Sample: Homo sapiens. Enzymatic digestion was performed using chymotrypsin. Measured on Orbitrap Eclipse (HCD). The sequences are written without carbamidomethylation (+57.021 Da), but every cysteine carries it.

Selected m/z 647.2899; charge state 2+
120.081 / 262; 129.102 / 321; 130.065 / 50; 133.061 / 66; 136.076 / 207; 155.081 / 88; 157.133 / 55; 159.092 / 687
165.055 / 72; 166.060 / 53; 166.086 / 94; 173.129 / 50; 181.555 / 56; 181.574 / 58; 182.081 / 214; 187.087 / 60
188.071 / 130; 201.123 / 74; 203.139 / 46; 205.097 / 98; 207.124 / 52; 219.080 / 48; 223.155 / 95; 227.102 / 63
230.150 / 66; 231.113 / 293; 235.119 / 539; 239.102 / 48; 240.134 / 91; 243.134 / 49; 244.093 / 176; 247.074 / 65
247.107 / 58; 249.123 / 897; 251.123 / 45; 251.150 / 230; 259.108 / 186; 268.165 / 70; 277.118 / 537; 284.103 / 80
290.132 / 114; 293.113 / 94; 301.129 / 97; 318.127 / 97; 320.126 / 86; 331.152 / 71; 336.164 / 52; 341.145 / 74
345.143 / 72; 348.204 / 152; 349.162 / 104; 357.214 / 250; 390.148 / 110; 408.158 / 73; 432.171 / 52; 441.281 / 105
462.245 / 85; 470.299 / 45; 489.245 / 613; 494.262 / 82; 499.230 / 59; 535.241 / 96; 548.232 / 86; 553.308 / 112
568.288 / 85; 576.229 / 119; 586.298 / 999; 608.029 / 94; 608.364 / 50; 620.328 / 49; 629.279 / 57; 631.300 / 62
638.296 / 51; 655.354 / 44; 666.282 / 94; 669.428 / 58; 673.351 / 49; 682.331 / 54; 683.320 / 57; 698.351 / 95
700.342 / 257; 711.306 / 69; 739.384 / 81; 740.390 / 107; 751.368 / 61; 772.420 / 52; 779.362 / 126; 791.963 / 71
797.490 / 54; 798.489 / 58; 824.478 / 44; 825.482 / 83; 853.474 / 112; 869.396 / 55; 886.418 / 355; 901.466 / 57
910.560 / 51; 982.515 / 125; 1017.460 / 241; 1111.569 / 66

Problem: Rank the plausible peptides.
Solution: EFMWNPHLGY
Probability correct: 99%
Alternatives: none

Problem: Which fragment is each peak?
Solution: y1 = 182.081; y2 = 239.102; y4 = 489.245; y5 = 586.298; y6 = 700.342; y7 = 886.418; y8 = 1017.460; b2 = 277.118; b3 = 408.158; y6-NH3 = 683.320; y7-NH3 = 869.396; b2-H2O = 259.108; b3-H2O = 390.148; b4-H2O = 576.229; a2 = 249.123; int(PH-CO) = 207.124; int(HL-CO) = 223.155; int(PH) = 235.119; int(HL) = 251.150; int(MW-CO) = 290.132; int(WN) = 301.129; int(MW) = 318.127; int(PHL) = 348.204; int(NPH) = 349.162; int(MWN) = 432.171; int(NPHL) = 462.245; int(WNPH) = 535.241; Imm-F = 120.081; Imm-Y = 136.076; Imm-W = 159.092

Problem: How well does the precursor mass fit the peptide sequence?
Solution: From the calculated m/z, 647.2897, an error of +0.3 ppm follows.